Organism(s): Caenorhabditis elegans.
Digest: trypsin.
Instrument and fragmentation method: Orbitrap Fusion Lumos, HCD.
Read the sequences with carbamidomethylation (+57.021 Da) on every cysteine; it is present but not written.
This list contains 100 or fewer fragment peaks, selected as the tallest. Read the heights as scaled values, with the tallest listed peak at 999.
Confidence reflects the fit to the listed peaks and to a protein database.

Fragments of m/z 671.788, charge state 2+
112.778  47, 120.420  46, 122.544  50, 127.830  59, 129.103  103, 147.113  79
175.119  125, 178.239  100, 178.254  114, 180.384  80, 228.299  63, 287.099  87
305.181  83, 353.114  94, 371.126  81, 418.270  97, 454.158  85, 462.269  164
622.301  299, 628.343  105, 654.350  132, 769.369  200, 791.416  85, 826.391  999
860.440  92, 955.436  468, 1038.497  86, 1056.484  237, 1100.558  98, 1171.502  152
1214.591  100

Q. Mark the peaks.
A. y1 at 175.119, b3 at 287.099, y4 at 462.269, y5 at 622.301, y6 at 769.369, y7 at 826.391, y8 at 955.436, y9 at 1056.484, y10 at 1171.502

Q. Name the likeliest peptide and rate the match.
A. GNDTEGFCTSVR
Assignment confidence: confident

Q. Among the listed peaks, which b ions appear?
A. b3.

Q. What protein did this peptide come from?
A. FERM domain-containing protein (tln-1, G5EGK1), residues 1431 to 1442.

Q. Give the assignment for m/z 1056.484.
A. m/z 1056.484, ion y9, the last 9 residues (TEGFCTSVR), charge 1+.

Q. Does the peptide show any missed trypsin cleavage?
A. None.